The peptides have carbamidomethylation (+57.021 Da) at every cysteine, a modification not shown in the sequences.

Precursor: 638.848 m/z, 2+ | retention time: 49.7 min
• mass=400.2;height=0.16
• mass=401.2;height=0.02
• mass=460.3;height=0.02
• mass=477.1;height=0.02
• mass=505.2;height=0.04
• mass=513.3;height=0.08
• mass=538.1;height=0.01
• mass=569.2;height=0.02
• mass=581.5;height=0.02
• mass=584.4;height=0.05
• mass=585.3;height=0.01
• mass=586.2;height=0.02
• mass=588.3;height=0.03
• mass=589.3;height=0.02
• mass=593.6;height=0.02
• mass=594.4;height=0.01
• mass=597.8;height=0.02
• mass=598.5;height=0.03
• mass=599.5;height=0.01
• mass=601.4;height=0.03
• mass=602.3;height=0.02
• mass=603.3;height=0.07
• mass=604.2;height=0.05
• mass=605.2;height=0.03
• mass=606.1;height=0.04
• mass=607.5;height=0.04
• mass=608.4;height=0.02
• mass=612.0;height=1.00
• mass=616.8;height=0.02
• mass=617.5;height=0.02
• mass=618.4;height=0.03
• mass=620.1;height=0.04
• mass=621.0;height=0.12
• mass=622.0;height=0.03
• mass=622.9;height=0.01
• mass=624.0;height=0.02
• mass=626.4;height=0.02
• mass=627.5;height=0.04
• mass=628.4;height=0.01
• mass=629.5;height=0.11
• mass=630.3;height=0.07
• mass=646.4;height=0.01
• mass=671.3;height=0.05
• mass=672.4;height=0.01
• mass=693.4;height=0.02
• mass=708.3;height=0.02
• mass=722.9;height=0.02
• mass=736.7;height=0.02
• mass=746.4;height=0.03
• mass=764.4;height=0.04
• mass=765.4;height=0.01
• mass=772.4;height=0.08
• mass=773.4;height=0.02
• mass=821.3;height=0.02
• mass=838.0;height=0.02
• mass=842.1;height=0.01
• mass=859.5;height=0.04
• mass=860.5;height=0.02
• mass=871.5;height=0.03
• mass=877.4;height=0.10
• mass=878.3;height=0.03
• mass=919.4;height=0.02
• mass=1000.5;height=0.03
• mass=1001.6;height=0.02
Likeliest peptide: YLEVTSALPAGR
Probability correct: 0.99
Mods: none
Elemental formula: C57H93N15O18
Theoretical neutral mass: 1275.6823 Da
Explained intensity: 34%
Cleavages seen: 7 of 11
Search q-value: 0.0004
Neutral mass: 1275.681 Da
Labelled peaks: 400.2 -> y4, 629.5 -> prec-H2O++, 877.4 -> b8, 513.3 -> y5, 772.4 -> y8, 584.4 -> y6, 671.3 -> y7, 764.4 -> b7, 859.5 -> b8-H2O, 505.2 -> b4, 588.3 -> b5-H2O, 878.3 -> b8 13C, 871.5 -> y9, 1000.5 -> y10, 746.4 -> b7-H2O, 773.4 -> y8 13C, 693.4 -> b6, 860.5 -> b8-H2O 13C, 401.2 -> y4 13C, 1001.6 -> y10 13C, 589.3 -> b5-H2O 13C, 765.4 -> b7 13C, 585.3 -> y6 13C, 672.4 -> y7 13C

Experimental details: Digestion protease: trypsin. The peptide ions were fragmented by CID. MS2 resolution: low (0.5 m/z tolerance).